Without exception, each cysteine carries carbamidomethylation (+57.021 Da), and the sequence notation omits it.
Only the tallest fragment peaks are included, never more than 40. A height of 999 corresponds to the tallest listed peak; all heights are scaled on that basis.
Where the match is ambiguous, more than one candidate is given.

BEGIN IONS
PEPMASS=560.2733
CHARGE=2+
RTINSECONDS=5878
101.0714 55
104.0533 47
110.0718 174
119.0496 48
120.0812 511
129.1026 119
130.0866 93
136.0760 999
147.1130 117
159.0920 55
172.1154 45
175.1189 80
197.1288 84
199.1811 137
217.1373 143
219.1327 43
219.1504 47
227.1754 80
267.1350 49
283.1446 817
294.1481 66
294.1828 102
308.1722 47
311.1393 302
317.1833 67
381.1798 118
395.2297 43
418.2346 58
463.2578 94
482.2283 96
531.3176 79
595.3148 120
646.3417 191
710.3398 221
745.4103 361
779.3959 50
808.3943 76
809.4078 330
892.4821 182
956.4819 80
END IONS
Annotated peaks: 147.1130 -> y1; 294.1481 -> y2; 381.1798 -> y3; 482.2283 -> y4; 595.3148 -> y5; 710.3398 -> y6; 809.4078 -> y7; 956.4819 -> y8; 311.1393 -> b2; 129.1026 -> y1-H2O; 130.0866 -> y1-NH3; 317.1833 -> y3-CH4SO; 531.3176 -> y5-CH4SO; 646.3417 -> y6-CH4SO; 745.4103 -> y7-CH4SO; 892.4821 -> y8-CH4SO; 808.3943 -> b7-H2O; 283.1446 -> a2; 104.0533 -> Imm-M; 120.0812 -> Imm-F; 136.0760 -> Imm-Y
Candidates, best first: {"YFVDLTSM(+15.99)K": "99%"}
Calculated mass: 1118.5318 Da | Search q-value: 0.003 | Organism: Gallus gallus | Residues the ladder does not order: none

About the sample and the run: The sample: organism: Gallus gallus; fraction: high-pH fraction 7. The peptides come from proteins digested with trypsin. Precursors were fragmented using HCD; instrument: Q Exactive.